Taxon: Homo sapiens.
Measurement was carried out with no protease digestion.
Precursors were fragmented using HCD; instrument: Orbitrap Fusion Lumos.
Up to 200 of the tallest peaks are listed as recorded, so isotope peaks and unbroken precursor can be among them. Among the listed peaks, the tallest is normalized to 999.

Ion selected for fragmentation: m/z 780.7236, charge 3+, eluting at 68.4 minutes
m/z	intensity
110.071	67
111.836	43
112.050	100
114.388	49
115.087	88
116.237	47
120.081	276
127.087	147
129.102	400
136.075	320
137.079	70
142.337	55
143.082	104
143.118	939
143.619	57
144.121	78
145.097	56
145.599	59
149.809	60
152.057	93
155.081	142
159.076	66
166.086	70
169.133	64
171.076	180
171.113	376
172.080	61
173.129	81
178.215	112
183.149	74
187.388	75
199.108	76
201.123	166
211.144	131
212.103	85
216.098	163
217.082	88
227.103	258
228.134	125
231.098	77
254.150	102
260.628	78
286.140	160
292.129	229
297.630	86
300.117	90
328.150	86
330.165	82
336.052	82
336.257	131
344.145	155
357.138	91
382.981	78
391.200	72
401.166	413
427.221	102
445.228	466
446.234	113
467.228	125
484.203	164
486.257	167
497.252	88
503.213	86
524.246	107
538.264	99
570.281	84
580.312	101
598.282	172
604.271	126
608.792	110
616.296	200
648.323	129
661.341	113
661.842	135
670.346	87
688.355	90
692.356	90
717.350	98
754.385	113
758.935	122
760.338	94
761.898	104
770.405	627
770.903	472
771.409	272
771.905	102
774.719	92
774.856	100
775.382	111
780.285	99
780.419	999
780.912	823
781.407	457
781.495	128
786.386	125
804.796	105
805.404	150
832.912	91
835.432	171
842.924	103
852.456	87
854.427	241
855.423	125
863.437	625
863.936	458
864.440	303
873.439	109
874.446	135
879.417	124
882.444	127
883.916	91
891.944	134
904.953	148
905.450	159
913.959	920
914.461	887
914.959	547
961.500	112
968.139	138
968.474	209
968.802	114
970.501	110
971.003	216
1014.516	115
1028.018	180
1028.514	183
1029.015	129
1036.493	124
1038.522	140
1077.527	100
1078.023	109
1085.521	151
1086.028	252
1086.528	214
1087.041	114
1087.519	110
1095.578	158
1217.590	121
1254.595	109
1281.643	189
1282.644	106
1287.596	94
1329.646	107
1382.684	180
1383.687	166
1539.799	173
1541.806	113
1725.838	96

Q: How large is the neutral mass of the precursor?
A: The m/z less the proton mass (1.00728), all multiplied by 3, is 2339.149 Da.

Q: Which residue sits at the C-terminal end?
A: That is valine (V).

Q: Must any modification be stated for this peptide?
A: No modifications to list.

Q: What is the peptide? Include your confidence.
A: {"GIDDLTGEPLIQREDDKPETV": "99%"}

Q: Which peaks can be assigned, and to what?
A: {"445.228": "y4", "688.355": "y6", "608.792": "y10^2", "1539.799": "y13", "770.405": "y13^2", "863.437": "y15^2", "913.959": "y16^2", "970.501": "y17^2", "1028.018": "y18^2", "1085.521": "y19^2", "171.113": "b2", "286.140": "b3", "401.166": "b4", "201.123": "y2-18", "330.165": "y3-18", "427.221": "y4-18", "670.346": "y6-18", "761.898": "y13-17^2", "854.427": "y15-18^2", "904.953": "y16-18^2", "961.500": "y17-18^2", "143.118": "a2", "774.719": "p-18^3", "328.150": "int PET", "344.145": "int IDD", "144.121": "a2 13C", "446.234": "y4 13C", "770.903": "y13^2 13C", "771.409": "y13^2 13C2", "771.905": "y13^2 13C3", "863.936": "y15^2 13C", "864.440": "y15^2 13C2", "905.450": "y16-18^2 13C", "914.461": "y16^2 13C", "914.959": "y16^2 13C2", "971.003": "y17^2 13C", "1028.514": "y18^2 13C", "1029.015": "y18^2 13C2", "1086.028": "y19^2 13C", "1086.528": "y19^2 13C2"}